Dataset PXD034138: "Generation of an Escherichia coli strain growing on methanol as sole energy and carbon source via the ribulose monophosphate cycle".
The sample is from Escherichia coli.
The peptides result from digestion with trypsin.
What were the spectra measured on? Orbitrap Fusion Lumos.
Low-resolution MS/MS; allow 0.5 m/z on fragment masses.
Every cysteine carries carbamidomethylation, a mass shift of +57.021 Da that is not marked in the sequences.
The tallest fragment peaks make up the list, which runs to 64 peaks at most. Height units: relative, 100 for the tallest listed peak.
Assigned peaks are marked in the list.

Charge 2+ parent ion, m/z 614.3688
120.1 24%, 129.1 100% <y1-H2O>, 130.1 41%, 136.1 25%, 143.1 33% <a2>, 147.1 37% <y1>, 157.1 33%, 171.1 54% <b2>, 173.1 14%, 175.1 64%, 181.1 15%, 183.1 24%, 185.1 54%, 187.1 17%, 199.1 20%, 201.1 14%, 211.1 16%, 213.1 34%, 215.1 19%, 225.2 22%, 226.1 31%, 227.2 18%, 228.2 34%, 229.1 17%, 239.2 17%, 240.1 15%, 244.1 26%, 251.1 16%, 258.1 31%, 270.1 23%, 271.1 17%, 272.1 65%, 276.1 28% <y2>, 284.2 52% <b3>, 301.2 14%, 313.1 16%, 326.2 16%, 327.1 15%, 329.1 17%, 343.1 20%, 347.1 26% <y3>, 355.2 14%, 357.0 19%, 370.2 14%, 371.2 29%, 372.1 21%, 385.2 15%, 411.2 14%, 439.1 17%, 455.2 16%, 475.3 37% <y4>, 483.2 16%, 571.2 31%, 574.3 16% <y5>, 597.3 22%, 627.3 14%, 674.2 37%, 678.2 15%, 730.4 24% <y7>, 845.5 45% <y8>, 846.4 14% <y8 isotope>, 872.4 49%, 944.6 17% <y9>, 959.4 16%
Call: IGLVDGVVKAEK
Reliability: confident
Calculated mass: 1226.7234 Da
Precursor mass error: -0.3 ppm
Intensity explained: 29%
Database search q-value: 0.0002
Order not fixed by the main ion series: I1-G2, G6-V7